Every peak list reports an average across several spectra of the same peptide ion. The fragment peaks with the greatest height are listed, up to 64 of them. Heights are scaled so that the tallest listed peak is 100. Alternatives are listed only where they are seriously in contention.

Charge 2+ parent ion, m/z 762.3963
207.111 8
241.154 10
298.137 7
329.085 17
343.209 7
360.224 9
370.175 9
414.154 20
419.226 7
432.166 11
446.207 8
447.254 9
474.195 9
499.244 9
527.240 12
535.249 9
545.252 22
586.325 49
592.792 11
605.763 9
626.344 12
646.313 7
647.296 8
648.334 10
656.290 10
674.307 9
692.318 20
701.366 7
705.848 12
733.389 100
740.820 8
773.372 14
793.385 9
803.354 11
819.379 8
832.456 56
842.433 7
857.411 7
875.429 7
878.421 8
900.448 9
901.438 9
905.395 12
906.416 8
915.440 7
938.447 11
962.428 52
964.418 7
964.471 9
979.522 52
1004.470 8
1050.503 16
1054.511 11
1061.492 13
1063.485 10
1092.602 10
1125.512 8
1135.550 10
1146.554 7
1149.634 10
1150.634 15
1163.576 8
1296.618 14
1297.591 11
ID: DSATGLFVFPVQSR (highly likely)
Chemical formula: C69H106N18O21
Calculated mass: 1522.7780 Da
Explained intensity: 45%
Bonds covered: 6 of 13
Fragment assignments: 360.224 -> internal LFV; 414.154 -> b5-H2O; 419.226 -> internal TGLF; 432.166 -> b5; 527.240 -> b6-H2O; 545.252 -> b6; 586.325 -> y5; 674.307 -> b7-H2O; 692.318 -> b7; 733.389 -> y6; 773.372 -> b8-H2O; 832.456 -> y7; 938.447 -> b9; 979.522 -> y8; 1092.602 -> y9; 1149.634 -> y10

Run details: Species: Zea mays. Precursor fragmentation: CID.